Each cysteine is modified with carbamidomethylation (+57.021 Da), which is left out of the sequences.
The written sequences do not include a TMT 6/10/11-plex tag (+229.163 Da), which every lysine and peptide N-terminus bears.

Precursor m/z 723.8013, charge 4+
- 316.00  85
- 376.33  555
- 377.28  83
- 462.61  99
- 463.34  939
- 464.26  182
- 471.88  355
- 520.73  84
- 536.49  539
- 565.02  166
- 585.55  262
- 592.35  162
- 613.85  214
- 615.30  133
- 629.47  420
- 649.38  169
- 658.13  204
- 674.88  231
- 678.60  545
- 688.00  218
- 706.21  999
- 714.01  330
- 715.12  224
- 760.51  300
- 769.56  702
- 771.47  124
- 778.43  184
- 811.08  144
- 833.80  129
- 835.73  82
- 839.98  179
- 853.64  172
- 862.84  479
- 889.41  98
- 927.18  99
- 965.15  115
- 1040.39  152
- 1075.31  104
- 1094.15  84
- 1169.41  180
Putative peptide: AEQGS[Phospho]EEEGEGEEEEEEGGESK
Estimated confidence: secure, 99%
Precursor mass error: +0.1 ppm; Share of listed intensity explained: 49%; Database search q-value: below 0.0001; From protein: ATP-binding cassette sub-family F member 1 (ABCF1, Q8NE71); Residues: 224-245; Organism: Homo sapiens; Measured neutral mass: 2891.176 Da
Interpreted peaks: y1 = 376.33 | y2 = 463.34 | y3 = 592.35 | y4 = 649.38 | y12^2 = 769.56 | y13^2 = 833.80 | y14^2 = 862.84 | y15^2 = 927.18 | b4 = 615.30 | b7 = 1040.39 | b7^2 = 520.73 | b8 = 1169.41 | b9^2 = 613.85 | b12^2 = 771.47 | b13^2 = 835.73 | b15^2 = 965.15 | b17^2 = 1094.15 | y12-H2O^2 = 760.51 | b11-H3PO4^2 = 658.13 | y1+i = 377.28 | y2+i = 464.26

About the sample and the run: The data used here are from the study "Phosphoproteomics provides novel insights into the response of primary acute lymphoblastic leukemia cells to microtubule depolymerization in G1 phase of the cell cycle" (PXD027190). This sample is of Homo sapiens origin. Sample details: strain: ALL-5 primary acute lymphoblastic leukemia cells; material: cells (G1 phase, elutriated); health: acute lymphoblastic leukemia; medium: Iscove's Modified Dulbecco's Medium with supplements; extract: phosphopeptide enriched (TiO2 and Fe-NTA). The digestion used trypsin. Analysis was carried out on Orbitrap Fusion Lumos. Fragment tolerance: 0.5 m/z.